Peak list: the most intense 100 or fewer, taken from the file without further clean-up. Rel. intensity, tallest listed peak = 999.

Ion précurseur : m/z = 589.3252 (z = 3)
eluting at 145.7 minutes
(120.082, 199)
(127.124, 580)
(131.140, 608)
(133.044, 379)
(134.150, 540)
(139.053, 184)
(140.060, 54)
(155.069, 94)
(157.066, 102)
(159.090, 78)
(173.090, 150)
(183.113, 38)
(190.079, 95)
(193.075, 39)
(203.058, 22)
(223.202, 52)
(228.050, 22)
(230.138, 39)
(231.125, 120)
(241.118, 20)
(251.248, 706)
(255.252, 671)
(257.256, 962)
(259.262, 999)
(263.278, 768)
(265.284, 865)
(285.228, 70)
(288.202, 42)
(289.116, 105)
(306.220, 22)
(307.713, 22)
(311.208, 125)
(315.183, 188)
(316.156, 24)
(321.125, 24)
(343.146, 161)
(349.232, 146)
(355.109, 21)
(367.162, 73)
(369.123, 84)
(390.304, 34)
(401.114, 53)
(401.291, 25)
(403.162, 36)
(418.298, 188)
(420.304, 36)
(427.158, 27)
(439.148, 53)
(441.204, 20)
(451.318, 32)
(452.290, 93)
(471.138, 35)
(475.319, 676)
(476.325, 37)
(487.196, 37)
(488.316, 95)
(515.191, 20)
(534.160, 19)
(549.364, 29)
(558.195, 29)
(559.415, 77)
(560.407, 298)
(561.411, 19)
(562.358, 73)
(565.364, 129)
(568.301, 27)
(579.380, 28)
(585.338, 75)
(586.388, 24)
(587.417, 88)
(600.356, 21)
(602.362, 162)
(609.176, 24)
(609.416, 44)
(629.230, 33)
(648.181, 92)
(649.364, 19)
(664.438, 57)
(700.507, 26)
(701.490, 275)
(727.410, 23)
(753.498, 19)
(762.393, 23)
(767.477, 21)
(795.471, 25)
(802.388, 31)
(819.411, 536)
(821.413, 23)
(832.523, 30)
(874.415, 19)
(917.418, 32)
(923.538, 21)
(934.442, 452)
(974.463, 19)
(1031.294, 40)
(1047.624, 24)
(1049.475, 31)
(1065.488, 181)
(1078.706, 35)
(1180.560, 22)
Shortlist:
1. (tmtpro)-LGLIMDGC(cam)NSLLR | near certain
Formula: C69[13C]7H133N19[15N]2O22S2; Theoretical neutral mass: 1764.9551 Da; Error: -0.8 ppm; Matched intensity: 37%; Backbone bonds with an ion: 10 of 12; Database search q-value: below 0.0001
Explained peaks:
127.12,reporter ion
131.14,reporter ion
133.04,imm(C(cam))
134.15,reporter ion
288.20,y2
390.30,a1
401.29,y3
418.30,b1
475.32,b2
476.33,b2+i
488.32,y4
560.41,a3
561.41,a3+i
585.34,y5-NH3
602.36,y5
701.49,b4
762.39,y6
802.39,y7-NH3
819.41,y7
832.52,b5
917.42,y8-NH3
934.44,y8
1065.49,y9

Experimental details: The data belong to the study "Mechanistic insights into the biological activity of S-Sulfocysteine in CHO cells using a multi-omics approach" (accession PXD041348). Material from Cricetulus griseus was analysed. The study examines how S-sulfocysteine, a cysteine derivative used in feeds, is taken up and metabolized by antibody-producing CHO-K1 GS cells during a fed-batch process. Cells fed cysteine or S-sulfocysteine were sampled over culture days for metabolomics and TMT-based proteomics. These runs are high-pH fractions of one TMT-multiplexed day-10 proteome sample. The digestion used trypsin. Instrument = timsTOF Pro.